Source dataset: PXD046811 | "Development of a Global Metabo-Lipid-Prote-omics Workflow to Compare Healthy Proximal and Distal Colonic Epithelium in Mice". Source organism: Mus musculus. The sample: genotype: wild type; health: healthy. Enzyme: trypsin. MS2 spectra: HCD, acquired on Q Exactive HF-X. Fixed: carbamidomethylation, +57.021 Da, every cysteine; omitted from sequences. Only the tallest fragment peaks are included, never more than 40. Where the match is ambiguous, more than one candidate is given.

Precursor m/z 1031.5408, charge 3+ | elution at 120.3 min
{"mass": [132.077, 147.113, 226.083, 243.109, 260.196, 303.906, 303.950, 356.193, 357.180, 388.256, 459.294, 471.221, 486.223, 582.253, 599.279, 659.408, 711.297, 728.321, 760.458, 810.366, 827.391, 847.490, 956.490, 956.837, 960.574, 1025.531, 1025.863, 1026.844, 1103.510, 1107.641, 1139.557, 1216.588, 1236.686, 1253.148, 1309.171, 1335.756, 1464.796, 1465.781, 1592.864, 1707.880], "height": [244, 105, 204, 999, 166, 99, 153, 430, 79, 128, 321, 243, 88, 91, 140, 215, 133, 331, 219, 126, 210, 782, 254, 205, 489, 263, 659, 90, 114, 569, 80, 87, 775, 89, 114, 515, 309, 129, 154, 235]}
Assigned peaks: [(147.113, "y1"), (1025.531, "p-18^3+"), (1025.863, "p-17^3+"), (1139.557, "y21^2+"), (1309.171, "y24^2+")]
Peptide: QPHILLLDEATSALDTESEKVVQEALDK
Conf.: low, 60%
Lower-ranked matches: none of these [low, 40%]
Measured neutral mass: 3091.601 Da